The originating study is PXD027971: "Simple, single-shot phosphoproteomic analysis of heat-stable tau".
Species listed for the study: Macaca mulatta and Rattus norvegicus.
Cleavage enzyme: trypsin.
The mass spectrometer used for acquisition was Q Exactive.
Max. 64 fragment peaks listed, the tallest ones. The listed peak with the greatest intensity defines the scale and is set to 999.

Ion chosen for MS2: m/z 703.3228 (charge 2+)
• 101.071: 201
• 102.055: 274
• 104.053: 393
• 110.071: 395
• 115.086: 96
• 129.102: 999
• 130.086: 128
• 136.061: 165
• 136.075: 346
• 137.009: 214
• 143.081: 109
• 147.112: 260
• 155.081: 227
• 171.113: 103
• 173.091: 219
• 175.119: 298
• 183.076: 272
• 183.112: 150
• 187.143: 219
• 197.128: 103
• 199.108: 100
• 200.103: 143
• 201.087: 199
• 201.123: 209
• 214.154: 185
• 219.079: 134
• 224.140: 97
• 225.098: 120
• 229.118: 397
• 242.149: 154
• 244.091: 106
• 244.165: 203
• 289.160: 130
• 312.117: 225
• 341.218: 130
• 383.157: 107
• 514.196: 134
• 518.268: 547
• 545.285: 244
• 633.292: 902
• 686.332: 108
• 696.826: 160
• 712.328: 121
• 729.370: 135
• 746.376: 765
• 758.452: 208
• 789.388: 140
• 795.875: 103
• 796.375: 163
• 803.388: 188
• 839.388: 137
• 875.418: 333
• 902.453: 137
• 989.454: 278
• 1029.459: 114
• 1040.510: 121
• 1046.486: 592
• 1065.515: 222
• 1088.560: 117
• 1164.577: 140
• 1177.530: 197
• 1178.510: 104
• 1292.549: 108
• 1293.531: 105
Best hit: LDMGNEIDTQNR (firm)
Formula: C55H92N18O23S
Monoisotopic mass: 1404.6303 Da
Share of listed intensity explained: 41%
Bonds covered: 10 of 11
Termini: one end was not made by the enzyme
Fragment matches: 101.071 immonium Q | 102.055 immonium E | 104.053 immonium M | 175.119 y1 | 201.123 a2 | 229.118 b2 | 289.160 y2 | 514.196 b5-NH3 | 518.268 y4 | 633.292 y5 | 746.376 y6 | 875.418 y7 | 989.454 y8 | 1029.459 y9-NH3 | 1046.486 y9 | 1177.530 y10 | 1292.549 y11